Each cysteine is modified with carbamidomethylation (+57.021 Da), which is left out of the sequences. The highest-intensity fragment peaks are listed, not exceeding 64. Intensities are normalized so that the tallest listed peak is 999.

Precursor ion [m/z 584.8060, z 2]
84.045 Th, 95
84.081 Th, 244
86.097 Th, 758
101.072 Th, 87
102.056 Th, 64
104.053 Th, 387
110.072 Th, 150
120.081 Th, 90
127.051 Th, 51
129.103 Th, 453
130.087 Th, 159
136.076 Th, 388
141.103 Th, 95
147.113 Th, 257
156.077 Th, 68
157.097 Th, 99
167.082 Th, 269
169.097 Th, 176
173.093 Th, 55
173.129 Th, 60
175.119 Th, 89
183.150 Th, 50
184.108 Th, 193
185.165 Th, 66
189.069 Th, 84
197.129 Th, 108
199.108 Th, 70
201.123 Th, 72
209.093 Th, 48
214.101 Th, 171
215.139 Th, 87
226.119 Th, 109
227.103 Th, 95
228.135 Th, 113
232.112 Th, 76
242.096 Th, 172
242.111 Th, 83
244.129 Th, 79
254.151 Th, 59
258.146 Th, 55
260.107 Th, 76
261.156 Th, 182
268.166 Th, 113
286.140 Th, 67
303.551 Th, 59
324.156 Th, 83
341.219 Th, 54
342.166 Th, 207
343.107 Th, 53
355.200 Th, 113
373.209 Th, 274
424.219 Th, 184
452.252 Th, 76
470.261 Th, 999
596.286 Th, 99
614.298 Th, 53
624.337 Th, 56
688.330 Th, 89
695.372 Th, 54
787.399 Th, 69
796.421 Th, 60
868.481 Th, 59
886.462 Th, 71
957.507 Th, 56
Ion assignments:
mz,ion
147.113,y1
261.156,y2
424.219,y3
624.337,y5
695.372,y6
796.421,y7
260.107,b2
129.103,y1-H2O
130.087,y1-NH3
244.129,y2-NH3
242.096,b2-H2O
614.298,b6-H2O
101.072,a1
232.112,a2
373.209,internal ITAS
84.045,imm. Q-NH3
84.081,imm. K-NH3
86.097,imm. L/I
104.053,imm. M
136.076,imm. Y
Shortlist: {"QMITASIYNK": 0.99}
Chemical formula: C51H85N13O16S; Precursor mass error: +1.4 ppm; Matched intensity: 45%; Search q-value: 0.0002; Neutral mass: 1167.597 Da

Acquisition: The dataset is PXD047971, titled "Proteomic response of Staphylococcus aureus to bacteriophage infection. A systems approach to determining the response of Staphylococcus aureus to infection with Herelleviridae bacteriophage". The analysed material came from Staphylococcus aureus. Experimental condition: strain: SA191REV (sequence type 239); material: cells; medium: LB. Digest: trypsin. Spectrometer: Q Exactive HF.